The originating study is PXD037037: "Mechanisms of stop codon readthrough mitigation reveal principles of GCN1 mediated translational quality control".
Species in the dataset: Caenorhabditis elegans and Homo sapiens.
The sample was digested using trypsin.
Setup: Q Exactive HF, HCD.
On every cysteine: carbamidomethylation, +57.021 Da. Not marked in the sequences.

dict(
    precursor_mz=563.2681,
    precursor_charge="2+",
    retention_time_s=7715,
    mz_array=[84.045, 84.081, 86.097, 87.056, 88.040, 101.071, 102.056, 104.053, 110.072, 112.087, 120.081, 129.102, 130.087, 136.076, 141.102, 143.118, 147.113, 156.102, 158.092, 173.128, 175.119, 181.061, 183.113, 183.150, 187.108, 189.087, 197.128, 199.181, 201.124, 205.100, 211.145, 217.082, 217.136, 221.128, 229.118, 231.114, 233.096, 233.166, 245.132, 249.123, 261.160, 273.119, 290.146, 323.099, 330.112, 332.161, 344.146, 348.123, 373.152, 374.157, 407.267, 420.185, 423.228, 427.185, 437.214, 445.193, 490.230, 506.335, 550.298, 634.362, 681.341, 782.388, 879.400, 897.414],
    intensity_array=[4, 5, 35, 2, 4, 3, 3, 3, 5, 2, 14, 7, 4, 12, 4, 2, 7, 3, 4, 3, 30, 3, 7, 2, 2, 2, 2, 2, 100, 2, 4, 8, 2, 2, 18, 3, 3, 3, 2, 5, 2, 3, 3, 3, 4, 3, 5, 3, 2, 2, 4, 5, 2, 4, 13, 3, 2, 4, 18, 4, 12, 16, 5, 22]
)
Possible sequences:
#1 DLDTMIFDR 99%
Formula: C48H76N12O17S
Theoretical neutral mass: 1124.5172 Da
Mass error: +3.9 ppm
Backbone bonds with an ion: 7 of 8
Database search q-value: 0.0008
Species: Caenorhabditis elegans
Fragment ions: {"175.119": "y(1)", "290.146": "y(2)", "437.214": "y(3)", "550.298": "y(4)", "681.341": "y(5)", "782.388": "y(6)", "897.414": "y(7)", "229.118": "b(2)", "344.146": "b(3)", "445.193": "b(4)", "158.092": "y(1)-NH3", "273.119": "y(2)-NH3", "420.185": "y(3)-NH3", "879.400": "y(7)-H2O", "427.185": "b(4)-H2O", "88.040": "a(1)", "201.124": "a(2)", "189.087": "internal DT-CO", "205.100": "internal TM-CO", "217.082": "internal DT", "217.136": "internal MI-CO", "233.096": "internal TM", "233.166": "internal IF-CO", "245.132": "internal MI", "261.160": "internal IF", "330.112": "internal DTM-H2O", "348.123": "internal DTM", "86.097": "immonium L/I", "104.053": "immonium M", "112.087": "immonium R-NH3", "120.081": "immonium F"}